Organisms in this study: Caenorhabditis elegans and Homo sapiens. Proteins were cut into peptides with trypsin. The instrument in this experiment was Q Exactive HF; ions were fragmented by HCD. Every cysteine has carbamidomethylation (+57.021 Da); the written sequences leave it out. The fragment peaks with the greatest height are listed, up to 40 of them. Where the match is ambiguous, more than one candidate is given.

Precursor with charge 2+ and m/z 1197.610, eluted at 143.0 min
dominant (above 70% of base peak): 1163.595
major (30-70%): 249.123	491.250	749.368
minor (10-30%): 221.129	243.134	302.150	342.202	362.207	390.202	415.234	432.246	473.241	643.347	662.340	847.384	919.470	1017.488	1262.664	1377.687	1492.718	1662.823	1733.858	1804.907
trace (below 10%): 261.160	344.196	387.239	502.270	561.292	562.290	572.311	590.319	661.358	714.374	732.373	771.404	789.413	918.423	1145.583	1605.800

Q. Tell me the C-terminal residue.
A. K, that is, lysine.

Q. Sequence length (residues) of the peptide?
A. Residue count: 23.

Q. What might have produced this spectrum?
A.
- TFLEVAAGIDDVPFGISTEDAVK	99%

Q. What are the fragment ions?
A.
mz,ion
221.129,a2
243.134,internal-LE
249.123,b2
261.160,internal-FL
302.150,internal-PFG
342.202,internal-LEV
344.196,b3-H2O
362.207,b3
390.202,internal-FLE
415.234,internal-PFGI
432.246,y4
473.241,b4-H2O
491.250,b4
502.270,internal-PFGIS
561.292,y5
572.311,b5-H2O
590.319,b5
643.347,b6-H2O
661.358,b6
662.340,y6
749.368,y7
771.404,b8-H2O
789.413,b8
919.470,y9
1145.583,y11-H2O
1163.595,y11
1262.664,y12
1377.687,y13
1492.718,y14
1605.800,y15
1662.823,y16
1733.858,y17
1804.907,y18

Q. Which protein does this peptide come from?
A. Protein disulfide-isomerase 2 (pdi-2, Q17770, Caenorhabditis elegans), residues 167 to 189.

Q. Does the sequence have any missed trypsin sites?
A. It has none.

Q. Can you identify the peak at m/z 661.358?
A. The annotation at m/z 661.358 is b6, which stands for the first 6 residues (TFLEVA), charge 1+.